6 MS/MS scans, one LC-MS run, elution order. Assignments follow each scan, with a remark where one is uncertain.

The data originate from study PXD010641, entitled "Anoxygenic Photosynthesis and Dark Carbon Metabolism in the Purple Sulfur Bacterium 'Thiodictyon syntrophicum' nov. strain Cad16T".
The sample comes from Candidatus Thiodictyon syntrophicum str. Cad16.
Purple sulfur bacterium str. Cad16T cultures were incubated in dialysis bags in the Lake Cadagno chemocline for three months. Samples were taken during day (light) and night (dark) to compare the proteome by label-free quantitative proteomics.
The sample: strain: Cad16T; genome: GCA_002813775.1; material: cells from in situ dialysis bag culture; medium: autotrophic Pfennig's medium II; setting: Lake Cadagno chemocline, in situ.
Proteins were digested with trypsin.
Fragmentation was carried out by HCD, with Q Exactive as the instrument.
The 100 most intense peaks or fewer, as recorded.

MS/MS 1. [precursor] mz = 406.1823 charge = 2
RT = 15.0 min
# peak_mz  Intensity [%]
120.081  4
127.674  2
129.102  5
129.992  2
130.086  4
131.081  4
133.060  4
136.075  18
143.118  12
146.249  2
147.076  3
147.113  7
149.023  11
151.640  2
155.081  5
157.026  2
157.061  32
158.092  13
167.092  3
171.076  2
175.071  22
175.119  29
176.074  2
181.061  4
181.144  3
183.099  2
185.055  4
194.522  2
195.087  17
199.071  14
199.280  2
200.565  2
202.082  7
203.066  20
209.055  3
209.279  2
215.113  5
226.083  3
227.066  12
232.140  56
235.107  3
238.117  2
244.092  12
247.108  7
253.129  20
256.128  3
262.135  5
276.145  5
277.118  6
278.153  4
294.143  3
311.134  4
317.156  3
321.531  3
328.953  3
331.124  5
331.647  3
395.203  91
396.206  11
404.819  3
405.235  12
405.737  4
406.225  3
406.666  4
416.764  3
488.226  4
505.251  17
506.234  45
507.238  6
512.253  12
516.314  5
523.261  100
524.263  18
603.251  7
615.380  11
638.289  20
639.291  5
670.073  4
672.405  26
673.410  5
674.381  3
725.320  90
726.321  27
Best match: unassigned

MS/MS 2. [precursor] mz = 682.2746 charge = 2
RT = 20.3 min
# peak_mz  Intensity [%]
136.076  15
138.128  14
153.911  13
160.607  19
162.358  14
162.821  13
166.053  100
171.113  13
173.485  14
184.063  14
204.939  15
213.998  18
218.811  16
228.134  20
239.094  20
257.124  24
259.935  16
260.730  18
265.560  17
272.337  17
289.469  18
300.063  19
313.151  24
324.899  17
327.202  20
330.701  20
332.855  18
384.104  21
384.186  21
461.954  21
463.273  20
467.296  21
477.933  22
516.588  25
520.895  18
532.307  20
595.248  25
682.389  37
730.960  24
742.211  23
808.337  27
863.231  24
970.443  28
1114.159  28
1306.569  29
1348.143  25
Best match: none found

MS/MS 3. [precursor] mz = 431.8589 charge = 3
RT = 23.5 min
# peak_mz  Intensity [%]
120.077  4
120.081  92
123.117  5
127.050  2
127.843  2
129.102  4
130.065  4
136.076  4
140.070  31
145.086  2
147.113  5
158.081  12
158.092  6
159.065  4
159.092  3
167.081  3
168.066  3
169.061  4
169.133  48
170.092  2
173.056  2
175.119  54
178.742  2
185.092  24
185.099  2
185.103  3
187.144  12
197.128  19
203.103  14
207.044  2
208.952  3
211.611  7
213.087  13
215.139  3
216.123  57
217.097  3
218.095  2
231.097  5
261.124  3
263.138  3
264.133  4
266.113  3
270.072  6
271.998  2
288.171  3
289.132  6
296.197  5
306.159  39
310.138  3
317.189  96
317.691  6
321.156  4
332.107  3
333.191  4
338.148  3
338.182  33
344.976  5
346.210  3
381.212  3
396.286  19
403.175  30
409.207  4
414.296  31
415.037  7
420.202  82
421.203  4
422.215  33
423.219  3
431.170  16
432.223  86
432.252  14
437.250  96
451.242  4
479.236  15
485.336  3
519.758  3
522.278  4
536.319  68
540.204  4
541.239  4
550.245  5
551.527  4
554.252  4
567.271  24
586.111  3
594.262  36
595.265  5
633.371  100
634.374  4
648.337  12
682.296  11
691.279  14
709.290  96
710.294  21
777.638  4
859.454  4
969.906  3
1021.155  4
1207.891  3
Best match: EGPRGDDFNMR
Estimated confidence: 98%
Modified residues: none; Elemental formula: C52H80N18O19S; Mass error: -1.5 ppm; Order not fixed by the main ion series: E1-G2, P3-D6
What each peak is: 709.290 b7-H2O; 120.081 immonium F; 420.202 y3; 175.119 y1; 306.159 y2; 594.262 b6-H2O; 422.215 b4-H2O; 403.175 y3-NH3; 567.271 y4; 710.294 b7-H2O iso1; 479.236 b5-H2O; 682.296 y5; 211.611 b4-H2O²⁺; 289.132 y2-NH3; 158.092 y1-NH3; 550.245 y4-NH3; 595.265 b6-H2O iso1; 169.061 b2-H2O; 421.203 y3 iso1; 554.252 y9²⁺; 541.239 PRGDD internal; 423.219 b4-H2O iso1; 266.113 b3-H2O

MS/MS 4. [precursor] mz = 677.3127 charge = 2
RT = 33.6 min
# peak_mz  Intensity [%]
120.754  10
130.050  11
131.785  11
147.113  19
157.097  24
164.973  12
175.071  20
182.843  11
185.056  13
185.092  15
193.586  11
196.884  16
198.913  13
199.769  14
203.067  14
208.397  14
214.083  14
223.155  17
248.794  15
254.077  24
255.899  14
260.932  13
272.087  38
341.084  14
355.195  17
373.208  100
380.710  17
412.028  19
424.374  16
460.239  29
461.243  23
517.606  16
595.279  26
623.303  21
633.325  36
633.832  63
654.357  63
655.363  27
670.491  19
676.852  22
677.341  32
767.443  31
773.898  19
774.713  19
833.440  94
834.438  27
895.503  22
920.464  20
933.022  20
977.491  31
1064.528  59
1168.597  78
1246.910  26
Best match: no confident match

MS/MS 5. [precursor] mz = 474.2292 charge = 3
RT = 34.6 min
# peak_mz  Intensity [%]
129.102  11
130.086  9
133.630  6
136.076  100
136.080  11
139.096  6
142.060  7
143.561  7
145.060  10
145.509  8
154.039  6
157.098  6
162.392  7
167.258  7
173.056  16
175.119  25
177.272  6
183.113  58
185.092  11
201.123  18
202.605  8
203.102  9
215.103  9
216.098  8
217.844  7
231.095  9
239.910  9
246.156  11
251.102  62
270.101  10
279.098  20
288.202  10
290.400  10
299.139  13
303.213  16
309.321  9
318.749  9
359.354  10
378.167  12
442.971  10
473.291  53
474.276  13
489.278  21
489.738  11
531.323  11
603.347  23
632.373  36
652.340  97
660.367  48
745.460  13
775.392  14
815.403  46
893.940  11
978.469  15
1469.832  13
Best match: EVVDYYYADRK
Estimated confidence: 95%
Modified residues: none; Elemental formula: C65H93N15O21; Mass error: -0.9 ppm; Order not fixed by the main ion series: E1-D4, A8-D9, R10-K11
What each peak is: 136.076 immonium Y; 652.340 y5; 815.403 y6; 489.278 y4; 201.123 a2; 303.213 y2; 978.469 y7; 378.167 VDY internal; 129.102 y1-H2O; 489.738 y7²⁺; 130.086 y1-NH3

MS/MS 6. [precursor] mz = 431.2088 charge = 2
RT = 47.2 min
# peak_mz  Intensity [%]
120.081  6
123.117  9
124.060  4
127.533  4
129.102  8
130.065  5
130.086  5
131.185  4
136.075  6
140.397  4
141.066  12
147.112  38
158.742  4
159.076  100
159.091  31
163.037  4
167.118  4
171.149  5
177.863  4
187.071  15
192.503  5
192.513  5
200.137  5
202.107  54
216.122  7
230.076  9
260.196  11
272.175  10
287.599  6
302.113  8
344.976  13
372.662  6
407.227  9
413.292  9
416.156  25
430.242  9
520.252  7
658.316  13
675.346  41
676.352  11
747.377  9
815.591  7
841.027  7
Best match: unknown